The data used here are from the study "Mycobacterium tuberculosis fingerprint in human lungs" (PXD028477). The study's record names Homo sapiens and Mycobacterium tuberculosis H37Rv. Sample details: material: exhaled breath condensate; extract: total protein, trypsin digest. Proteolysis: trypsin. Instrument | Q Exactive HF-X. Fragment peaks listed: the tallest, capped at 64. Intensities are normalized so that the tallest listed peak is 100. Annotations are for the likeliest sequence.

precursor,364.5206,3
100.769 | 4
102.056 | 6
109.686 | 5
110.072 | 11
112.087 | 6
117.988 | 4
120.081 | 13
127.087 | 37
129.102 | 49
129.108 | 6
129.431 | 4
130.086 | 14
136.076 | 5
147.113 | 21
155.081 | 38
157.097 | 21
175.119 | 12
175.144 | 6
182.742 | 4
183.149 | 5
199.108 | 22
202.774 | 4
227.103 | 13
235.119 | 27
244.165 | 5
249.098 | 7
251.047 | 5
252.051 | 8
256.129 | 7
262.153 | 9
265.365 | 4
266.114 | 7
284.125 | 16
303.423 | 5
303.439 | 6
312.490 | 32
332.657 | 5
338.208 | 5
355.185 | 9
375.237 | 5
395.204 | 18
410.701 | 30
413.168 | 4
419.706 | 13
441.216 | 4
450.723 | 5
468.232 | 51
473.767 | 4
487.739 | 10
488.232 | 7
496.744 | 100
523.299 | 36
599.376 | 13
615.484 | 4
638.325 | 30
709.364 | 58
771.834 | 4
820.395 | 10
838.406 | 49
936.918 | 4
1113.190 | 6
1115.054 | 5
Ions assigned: y8++ (496.744), y5 (709.364), y7++ (468.232), y6 (838.406), a2 (129.102), internal-GP (155.081), internal-GP-CO (127.087), y3 (523.299), y7+++ (312.490), y4 (638.325), y6-H2O++ (410.701), internal-PE-CO (199.108), b2 (157.097), internal-GPE (284.125), y6++ (419.706), internal-PE (227.103), y1 (175.119), y8-H2O++ (487.739), y6-H2O (820.395), y5++ (355.185), y3++ (262.153), y8-NH3++ (488.232), internal-GPE-H2O (266.114), E immonium (102.056), R-NH3 immonium (112.087), Y immonium (136.076), internal-PEAD (413.168)
Matches:
1. VGPEADK(cam)YR | doubtful, 30%